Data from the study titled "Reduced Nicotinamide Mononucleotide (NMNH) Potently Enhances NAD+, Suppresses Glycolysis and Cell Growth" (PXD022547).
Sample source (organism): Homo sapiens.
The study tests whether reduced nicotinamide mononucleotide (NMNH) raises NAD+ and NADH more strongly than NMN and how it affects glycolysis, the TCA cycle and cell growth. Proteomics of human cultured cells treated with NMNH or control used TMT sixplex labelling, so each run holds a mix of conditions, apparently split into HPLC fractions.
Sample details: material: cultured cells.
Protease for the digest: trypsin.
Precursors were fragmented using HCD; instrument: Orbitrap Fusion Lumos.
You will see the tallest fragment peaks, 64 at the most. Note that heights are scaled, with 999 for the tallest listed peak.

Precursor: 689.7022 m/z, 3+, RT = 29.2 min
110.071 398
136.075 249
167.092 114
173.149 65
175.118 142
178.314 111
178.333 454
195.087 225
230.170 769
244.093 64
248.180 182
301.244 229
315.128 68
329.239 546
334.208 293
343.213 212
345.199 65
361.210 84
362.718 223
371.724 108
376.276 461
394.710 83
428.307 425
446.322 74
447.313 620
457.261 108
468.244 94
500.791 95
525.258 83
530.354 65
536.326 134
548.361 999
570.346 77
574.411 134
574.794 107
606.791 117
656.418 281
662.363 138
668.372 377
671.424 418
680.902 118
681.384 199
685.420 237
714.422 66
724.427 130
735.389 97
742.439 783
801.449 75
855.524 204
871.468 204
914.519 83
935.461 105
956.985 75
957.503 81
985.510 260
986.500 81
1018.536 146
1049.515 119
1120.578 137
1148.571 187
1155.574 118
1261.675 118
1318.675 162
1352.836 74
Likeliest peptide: M(+15.99)K(+229.16)ETAENYLGHTAK(+229.16) (confident)
Chemical formula: C84[13C]8H149N21[15N]2O28S
Calculated mass: 2066.0872 Da
Precursor error: -1.2 ppm
Explained intensity: 62%
Bonds covered: 10 of 13
Source protein: Stress-70 protein, mitochondrial (HSPA9, P38646)
Taxon: Homo sapiens
Measured neutral mass: 2066.085 Da
Residues the ladder does not order: M1-T4
Identified fragments: 376.276 = y1+, 447.313 = y2+, 548.361 = y3+, 685.420 = y4+, 343.213 = y4++, 742.439 = y5+, 371.724 = y5++, 855.524 = y6+, 1261.675 = y9+, 735.389 = b4+, 468.244 = b6++, 1049.515 = b7+, 525.258 = b7++, 606.791 = b8++, 530.354 = y3-H2O+, 334.208 = y4-H2O++, 724.427 = y5-H2O+, 362.718 = y5-H2O++, 500.791 = y7-H2O++, 570.346 = b3-CH4SO+, 394.710 = b5-H2O++, 871.468 = b6-CH4SO+, 985.510 = b7-CH4SO+, 1148.571 = b8-CH4SO+, 1318.675 = b10-CH4SO+, 668.372 = precursor-CH4SO+++, 167.092 = internal-GH-CO, 195.087 = internal-GH, 244.093 = internal-EN, 315.128 = internal-AEN, 110.071 = imm. H, 136.075 = imm. Y, 230.170 = intact tag